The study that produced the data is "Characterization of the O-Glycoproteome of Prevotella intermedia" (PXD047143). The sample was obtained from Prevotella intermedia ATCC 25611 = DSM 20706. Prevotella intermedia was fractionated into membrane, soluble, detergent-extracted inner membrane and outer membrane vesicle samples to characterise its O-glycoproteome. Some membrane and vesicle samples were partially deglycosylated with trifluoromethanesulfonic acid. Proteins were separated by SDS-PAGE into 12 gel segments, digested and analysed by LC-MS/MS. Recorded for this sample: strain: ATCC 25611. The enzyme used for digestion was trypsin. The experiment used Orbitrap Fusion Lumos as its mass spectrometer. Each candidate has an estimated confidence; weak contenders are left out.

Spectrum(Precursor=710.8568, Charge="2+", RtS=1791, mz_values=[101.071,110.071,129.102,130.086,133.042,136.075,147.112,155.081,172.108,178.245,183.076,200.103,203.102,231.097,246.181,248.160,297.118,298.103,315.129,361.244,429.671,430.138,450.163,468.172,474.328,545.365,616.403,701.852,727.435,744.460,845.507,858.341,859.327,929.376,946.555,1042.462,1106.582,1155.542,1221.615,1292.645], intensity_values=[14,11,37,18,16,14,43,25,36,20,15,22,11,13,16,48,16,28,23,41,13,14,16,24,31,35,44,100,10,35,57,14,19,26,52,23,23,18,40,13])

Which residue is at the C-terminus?
Lysine [K].

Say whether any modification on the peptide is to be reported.
Modified: yes (carbamidomethylation on C4).

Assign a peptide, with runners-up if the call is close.
QADC[+57.0215]TTQAALLTK (99%)

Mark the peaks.
701.852 is precursor-H2O²⁺, 845.507 is y8, 946.555 is y9, 248.160 is y2, 616.403 is y6, 147.112 is y1, 361.244 is y3, 1221.615 is y11, 129.102 is y1-H2O, 172.108 is a2, 545.365 is y5, 744.460 is y7, 474.328 is y4, 298.103 is b3-NH3, 929.376 is b9-H2O, 315.129 is b3, 1106.582 is y10, 1042.462 is b10-H2O, 200.103 is b2, 859.327 is b8-NH3, 1155.542 is b11-H2O, 130.086 is y1-NH3, 297.118 is b3-H2O, 133.042 is imm(C(cam)), 183.076 is b2-NH3, 101.071 is a1, 858.341 is b8-H2O, 1292.645 is y12, 203.102 is internal-TT, 727.435 is y7-NH3

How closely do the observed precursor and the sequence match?
The mass error is -2.6 ppm, as the calculated m/z is 710.8587.

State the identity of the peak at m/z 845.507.
The peak at m/z 845.507 comes from y8, that is, the last 8 residues (TQAALLTK), charge 1+.

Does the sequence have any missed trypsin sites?
It has none.

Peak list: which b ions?
b2 and b3.